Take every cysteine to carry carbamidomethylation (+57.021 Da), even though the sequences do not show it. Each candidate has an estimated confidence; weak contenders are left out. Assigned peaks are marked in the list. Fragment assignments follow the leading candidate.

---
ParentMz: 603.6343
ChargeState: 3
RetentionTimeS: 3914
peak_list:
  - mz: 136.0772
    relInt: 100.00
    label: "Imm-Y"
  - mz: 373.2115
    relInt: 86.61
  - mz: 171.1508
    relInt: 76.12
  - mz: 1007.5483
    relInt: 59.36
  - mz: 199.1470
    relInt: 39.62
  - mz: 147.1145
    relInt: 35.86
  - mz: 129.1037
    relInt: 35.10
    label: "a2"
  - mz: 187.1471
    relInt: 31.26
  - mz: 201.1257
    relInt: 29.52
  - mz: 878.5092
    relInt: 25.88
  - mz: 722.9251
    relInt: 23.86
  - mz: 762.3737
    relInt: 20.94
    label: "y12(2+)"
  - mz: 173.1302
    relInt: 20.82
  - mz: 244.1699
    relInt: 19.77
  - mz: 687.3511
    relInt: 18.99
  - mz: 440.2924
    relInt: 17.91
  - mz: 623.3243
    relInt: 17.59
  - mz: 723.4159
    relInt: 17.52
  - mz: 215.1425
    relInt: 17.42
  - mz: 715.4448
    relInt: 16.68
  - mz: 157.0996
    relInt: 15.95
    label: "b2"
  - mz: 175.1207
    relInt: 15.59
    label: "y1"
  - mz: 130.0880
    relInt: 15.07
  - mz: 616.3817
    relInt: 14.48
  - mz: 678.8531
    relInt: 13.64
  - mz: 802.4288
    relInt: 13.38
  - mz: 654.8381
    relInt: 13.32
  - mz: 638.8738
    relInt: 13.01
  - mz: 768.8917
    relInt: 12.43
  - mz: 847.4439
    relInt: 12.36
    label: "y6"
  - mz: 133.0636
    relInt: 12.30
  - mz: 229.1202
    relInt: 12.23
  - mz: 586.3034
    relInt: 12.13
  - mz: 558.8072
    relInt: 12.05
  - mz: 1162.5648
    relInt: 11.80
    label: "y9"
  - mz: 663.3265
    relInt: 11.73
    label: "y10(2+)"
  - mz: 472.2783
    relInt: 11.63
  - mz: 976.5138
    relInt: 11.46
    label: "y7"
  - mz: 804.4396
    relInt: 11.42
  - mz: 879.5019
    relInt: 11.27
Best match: VGEPTYDAEFQHFLR [85%] / another sequence or form [15%]
Modifications: none
Chemical formula: C83H117N21O25
Calculated monoisotopic mass: 1807.8529 Da
Mass error: +15.5 ppm
Backbone bonds with an ion: 7 of 14
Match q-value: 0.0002
Protein: Cytoplasmic dynein 1 heavy chain 1 (DYNC1H1, Q14204)
Protein's organism: Homo sapiens
Precursor neutral mass: 1807.881 Da
Order taken from the database: V1-G2, P4-T5, D7-A8, F10-L14

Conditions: Taxon: Homo sapiens. Recorded for this sample: strain: HK-2; material: cells. The protease here was trypsin. Instrument = Q Exactive; fragmentation = HCD.